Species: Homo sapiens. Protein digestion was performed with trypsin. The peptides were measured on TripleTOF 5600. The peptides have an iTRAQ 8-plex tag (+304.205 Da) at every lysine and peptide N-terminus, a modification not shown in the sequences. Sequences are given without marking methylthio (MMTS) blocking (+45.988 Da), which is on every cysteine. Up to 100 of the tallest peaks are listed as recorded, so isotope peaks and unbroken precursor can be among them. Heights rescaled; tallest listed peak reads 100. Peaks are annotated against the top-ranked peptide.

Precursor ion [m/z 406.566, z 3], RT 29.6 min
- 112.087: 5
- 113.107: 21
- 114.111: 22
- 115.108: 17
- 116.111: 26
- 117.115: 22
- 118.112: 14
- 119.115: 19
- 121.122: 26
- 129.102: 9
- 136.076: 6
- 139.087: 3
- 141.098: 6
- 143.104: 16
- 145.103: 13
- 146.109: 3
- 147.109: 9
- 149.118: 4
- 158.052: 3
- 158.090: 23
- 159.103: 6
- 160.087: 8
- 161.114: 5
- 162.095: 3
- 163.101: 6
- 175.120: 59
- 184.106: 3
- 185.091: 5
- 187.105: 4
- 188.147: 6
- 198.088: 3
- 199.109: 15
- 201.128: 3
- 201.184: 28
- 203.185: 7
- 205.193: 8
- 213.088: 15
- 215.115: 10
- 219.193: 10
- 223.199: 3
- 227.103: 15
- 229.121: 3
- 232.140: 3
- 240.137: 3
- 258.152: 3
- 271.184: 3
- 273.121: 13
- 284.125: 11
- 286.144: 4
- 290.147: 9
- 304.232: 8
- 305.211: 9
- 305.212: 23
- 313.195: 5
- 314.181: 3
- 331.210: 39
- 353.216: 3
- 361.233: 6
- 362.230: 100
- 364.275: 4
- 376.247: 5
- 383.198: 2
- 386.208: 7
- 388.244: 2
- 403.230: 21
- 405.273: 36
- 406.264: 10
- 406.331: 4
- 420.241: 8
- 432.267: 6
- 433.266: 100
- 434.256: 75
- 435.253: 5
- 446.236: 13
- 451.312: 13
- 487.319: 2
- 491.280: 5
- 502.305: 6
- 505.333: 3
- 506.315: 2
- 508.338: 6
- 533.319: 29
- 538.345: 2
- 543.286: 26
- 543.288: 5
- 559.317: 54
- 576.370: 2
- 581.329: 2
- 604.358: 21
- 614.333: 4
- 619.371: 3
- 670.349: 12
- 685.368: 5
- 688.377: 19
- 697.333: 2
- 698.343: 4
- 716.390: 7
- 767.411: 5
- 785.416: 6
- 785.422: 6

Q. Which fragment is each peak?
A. 434.26 = b1, 175.12 = y1, 331.21 = y3, 533.32 = b2, 116.11 = reporter ion, 121.12 = reporter ion, 305.21 = intact tag, 158.09 = y1-17, 114.11 = reporter ion, 117.12 = reporter ion, 604.36 = b3, 113.11 = reporter ion, 119.12 = reporter ion, 115.11 = reporter ion, 118.11 = reporter ion, 446.24 = y4, 284.13 = int. APD, 215.12 = y2-17, 543.29 = y5, 685.37 = y7, 112.09 = immonium R-17, 767.41 = y8-17, 614.33 = y6, 314.18 = y3-17, 240.14 = int. AAP, 505.33 = a2, 232.14 = y2, 576.37 = a3

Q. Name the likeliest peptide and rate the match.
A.
#1 EVAAPDVGR	high
Further peaks fit a co-eluting peptide: GAPEGVIDR (3+, m/z 406.56): 290.15 = y2, 403.23 = y3, 559.32 = y5, 716.39 = b5, 785.42 = y7